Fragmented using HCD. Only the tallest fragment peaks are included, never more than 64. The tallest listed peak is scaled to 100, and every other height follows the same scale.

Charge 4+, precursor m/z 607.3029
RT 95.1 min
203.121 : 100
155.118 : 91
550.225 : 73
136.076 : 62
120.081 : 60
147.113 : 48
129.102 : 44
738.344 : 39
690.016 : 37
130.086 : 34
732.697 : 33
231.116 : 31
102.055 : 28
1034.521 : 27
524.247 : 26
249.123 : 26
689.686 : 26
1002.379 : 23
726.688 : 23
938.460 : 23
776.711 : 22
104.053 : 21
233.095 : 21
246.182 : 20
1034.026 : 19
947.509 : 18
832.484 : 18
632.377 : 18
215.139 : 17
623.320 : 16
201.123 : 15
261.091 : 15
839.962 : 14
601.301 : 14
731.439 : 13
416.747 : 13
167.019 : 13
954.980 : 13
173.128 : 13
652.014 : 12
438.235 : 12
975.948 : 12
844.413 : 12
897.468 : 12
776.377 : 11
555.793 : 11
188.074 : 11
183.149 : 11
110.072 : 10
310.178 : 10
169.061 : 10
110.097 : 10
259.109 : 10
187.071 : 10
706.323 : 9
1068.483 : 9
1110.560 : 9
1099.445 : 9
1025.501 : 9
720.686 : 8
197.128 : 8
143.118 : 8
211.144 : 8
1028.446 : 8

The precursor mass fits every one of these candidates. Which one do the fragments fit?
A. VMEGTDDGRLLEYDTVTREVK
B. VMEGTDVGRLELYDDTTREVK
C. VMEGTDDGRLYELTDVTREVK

Answer: A
Matched ions (b and y): 17 for A, 10 for B and 13 for C.

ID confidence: confident
Fragment ions:
| m/z | ion |
|---|---|
| 102.055 | imm E |
| 104.053 | imm M |
| 129.102 | y1-H2O |
| 130.086 | y1-NH3 |
| 136.076 | imm Y |
| 147.113 | y1 |
| 203.121 | a2 |
| 231.116 | b2 |
| 246.182 | y2 |
| 416.747 | y7++ |
| 555.793 | y9++ |
| 632.377 | y5 |
| 689.686 | y18+++ |
| 690.016 | y18+++ iso1 |
| 731.439 | y6 |
| 732.697 | y19+++ |
| 776.377 | y20+++ |
| 776.711 | y20+++ iso1 |
| 832.484 | y7 |
| 839.962 | y14++ |
| 897.468 | y15++ |
| 947.509 | y8 |
| 954.980 | y16++ |
| 1025.501 | y18-NH3++ |
| 1034.026 | y18++ |
| 1034.521 | y18++ iso1 |
| 1110.560 | y9 |